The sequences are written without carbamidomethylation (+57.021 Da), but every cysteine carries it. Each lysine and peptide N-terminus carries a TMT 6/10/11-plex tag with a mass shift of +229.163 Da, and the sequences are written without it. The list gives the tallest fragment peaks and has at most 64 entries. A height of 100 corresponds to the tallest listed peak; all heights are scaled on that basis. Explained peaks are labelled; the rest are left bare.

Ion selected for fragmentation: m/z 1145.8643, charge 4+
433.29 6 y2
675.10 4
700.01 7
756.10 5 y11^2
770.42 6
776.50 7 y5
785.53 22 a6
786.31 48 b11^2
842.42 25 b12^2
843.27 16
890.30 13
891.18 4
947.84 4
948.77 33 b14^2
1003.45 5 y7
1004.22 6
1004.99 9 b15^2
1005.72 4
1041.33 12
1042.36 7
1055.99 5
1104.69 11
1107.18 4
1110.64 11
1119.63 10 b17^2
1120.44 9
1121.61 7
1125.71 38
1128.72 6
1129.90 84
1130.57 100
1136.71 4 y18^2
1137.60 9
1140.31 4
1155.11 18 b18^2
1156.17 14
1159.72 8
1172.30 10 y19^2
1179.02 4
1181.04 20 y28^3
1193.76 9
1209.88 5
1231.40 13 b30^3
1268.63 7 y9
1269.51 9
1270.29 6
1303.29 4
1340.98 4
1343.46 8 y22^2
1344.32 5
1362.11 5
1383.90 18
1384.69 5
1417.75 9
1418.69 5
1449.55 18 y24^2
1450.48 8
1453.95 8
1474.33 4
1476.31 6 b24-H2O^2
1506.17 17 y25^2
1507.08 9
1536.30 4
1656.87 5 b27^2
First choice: VAEQVGIDKGDIPDLTQAPSSLM[+15.9949]ETLEQHLNTLEGK (0.99)
Elemental formula: C190[13C]12H334N47[15N]3O67S | Calculated mass: 4579.4300 Da | Cleavages seen: 13 of 35 | Source protein: Clathrin coat assembly protein AP180 (Snap91, Q61548) | Taxon: Mus musculus

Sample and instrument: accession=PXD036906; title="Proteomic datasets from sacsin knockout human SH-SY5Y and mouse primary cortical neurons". The sample material stems from Mus musculus. Peptides were produced with trypsin as the protease. The fragmentation method was CID. Expect fragment mass errors of up to 0.5 m/z.